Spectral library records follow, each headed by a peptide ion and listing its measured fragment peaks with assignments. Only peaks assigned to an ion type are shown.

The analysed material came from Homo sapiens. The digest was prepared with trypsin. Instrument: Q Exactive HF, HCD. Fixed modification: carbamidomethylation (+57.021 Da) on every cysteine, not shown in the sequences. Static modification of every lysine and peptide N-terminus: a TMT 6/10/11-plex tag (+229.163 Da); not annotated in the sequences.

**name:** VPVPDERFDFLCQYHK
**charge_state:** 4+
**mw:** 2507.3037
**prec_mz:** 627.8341
- 772.92	0.058 b11++
- 737.44	0.156 b5+
- 716.38	0.134 b10++
- 676.40	0.136 y3+
- 642.84	0.279 b9++
- 548.25	0.164 int. DERF
- 525.36	0.145 b3+
- 513.33	0.439 y2+
- 426.29	0.048 b2+
- 376.28	0.675 y1+
- 329.24	0.579 b1+
- 301.24	0.341 a1+
- 257.17	0.196 y2++
- 230.17	1.000 intact tag
- 197.13	0.073 int. PV
- 169.13	0.153 int. PV-CO
- 136.08	0.387 Imm-Y
- 133.04	0.163 Imm-C(cam)
- 120.08	0.237 Imm-F
- 110.07	0.409 Imm-H
Reliability: very high, 99%

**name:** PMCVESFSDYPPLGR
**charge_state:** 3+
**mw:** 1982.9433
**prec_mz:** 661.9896
- 1282.57	0.073 b9+
- 933.44	0.175 b6+
- 915.43	0.245 b6-H2O+
- 904.45	0.124 y8+
- 846.41	0.390 b5+
- 818.41	0.117 a5+
- 817.42	0.076 y7+
- 717.36	0.314 b4+
- 702.39	0.537 y6+
- 689.37	0.231 a4+
- 618.29	0.790 b3+
- 590.30	0.237 a3+
- 539.33	0.754 y5+
- 522.30	0.158 y5-NH3+
- 458.26	0.383 b2+
- 442.28	0.434 y4+
- 430.27	0.128 a2+
- 425.25	0.078 y4-NH3+
- 270.17	0.093 y5++
- 235.11	0.066 int. SF
- 232.14	0.095 y2+
- 230.17	0.265 intact tag
- 211.14	0.101 int. PL
- 207.11	0.231 int. SF-CO
- 183.15	0.157 int. PL-CO
- 175.12	0.184 y1+
- 158.09	0.062 y1-NH3+
- 136.08	0.559 Imm-Y
- 133.04	0.142 Imm-C(cam)
- 120.08	1.000 Imm-F
Reliability: very high, 99%

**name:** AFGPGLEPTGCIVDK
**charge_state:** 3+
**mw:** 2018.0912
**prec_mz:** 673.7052
- 920.51	0.121 y6+
- 901.50	0.568 b7+
- 873.50	0.182 a7+
- 772.45	0.399 b6+
- 744.46	0.369 a6+
- 703.45	0.183 y4+
- 659.37	0.854 b5+
- 631.38	0.099 a5+
- 590.37	0.632 y3+
- 505.30	0.426 b3+
- 491.30	0.518 y2+
- 448.28	0.287 b2+
- 416.16	0.089 int. PTGC
- 376.28	0.914 y1+
- 301.21	0.269 b1+
- 273.21	0.120 a1+
- 230.17	1.000 intact tag
- 218.06	0.089 int. GC
- 199.11	0.158 int. PT
- 181.10	0.139 int. PT-H2O
- 171.11	0.192 int. GL
- 133.04	0.151 Imm-C(cam)
- 120.08	0.297 Imm-F
Reliability: very high, 99%

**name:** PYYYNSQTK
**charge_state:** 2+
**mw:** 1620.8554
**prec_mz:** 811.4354
- 1295.65	0.029 y8+
- 1145.55	0.033 b7+
- 1132.58	0.057 y7+
- 1017.49	0.059 b6+
- 989.49	0.045 a6+
- 969.52	0.099 y6+
- 930.46	0.114 b5+
- 902.46	0.034 a5+
- 816.41	0.120 b4+
- 806.46	0.110 y5+
- 788.42	0.053 a4+
- 692.41	0.111 y4+
- 653.35	0.229 b3+
- 625.35	0.175 a3+
- 605.38	0.064 y3+
- 490.29	0.286 b2+
- 477.32	0.177 y2+
- 462.29	0.272 a2+
- 376.28	0.174 y1+
- 230.17	1.000 intact tag
- 136.08	0.031 Imm-Y
Reliability: very high, 99%

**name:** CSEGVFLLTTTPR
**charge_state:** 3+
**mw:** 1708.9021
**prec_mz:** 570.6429
- 909.43	0.339 b6+
- 881.44	0.100 a6+
- 801.48	0.081 y7+
- 762.37	0.639 b5+
- 734.37	0.355 a5+
- 688.40	0.273 y6+
- 663.30	0.670 b4+
- 606.28	0.177 b3+
- 575.32	0.371 y5+
- 477.23	0.071 b2+
- 474.27	0.124 y4+
- 390.20	0.094 b1+
- 272.17	0.127 y2+
- 255.15	0.275 y2-NH3+
- 230.17	0.439 intact tag
- 175.12	0.189 y1+
- 120.08	1.000 Imm-F
Reliability: very high, 99%